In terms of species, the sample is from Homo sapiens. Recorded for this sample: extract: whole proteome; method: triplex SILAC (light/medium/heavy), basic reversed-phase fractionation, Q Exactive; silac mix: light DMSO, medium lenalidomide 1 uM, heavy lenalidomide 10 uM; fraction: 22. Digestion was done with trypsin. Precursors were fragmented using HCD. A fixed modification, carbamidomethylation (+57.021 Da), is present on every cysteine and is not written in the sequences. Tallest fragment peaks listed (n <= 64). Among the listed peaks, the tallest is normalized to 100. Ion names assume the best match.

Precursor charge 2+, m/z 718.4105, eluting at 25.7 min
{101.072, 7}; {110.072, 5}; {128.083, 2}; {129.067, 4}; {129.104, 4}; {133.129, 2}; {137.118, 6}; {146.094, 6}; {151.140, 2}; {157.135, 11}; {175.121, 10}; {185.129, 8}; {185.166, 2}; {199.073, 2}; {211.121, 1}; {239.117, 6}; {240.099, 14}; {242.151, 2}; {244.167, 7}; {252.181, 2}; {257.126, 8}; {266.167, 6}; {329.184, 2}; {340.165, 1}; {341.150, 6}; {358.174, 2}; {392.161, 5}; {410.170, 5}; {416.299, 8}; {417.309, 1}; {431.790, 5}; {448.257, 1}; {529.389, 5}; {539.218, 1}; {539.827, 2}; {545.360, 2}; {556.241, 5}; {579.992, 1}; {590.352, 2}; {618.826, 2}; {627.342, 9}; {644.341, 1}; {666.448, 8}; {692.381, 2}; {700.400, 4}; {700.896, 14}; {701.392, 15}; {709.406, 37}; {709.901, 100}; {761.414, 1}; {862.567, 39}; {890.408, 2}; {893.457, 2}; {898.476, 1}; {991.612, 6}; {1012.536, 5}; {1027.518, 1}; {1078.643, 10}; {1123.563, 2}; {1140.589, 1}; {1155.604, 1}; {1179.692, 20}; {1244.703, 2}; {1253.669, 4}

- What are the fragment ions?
  101.072,a1
110.072,H immonium
175.121,y1
239.117,b2-18
240.099,b2-17
257.126,b2
340.165,b3-18
341.150,b3-17
358.174,b3
416.299,y3
431.790,y7^2+
529.389,y4
539.827,y9^2+
556.241,b5-18
590.352,y10^2+
666.448,y5
709.406,parent-18^2+
709.901,parent-17^2+
862.567,y7
890.408,b8-17
991.612,y8
1078.643,y9
1179.692,y10

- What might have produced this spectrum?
  QQTSEPVHILKR
Chance of being right: 0.99

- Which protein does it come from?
  E3 ubiquitin-protein ligase MYCBP2 (MYCBP2, O75592), residues 1398 to 1409.

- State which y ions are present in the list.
  y1, y3, y4, y5, y7, y8, y9 and y10.

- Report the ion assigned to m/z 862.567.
  The m/z 862.567 peak is y7, meaning the last 7 residues (PVHILKR), charge 1+.

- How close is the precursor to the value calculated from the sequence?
  The m/z should be 718.4044 in theory, so the error is +8.4 ppm.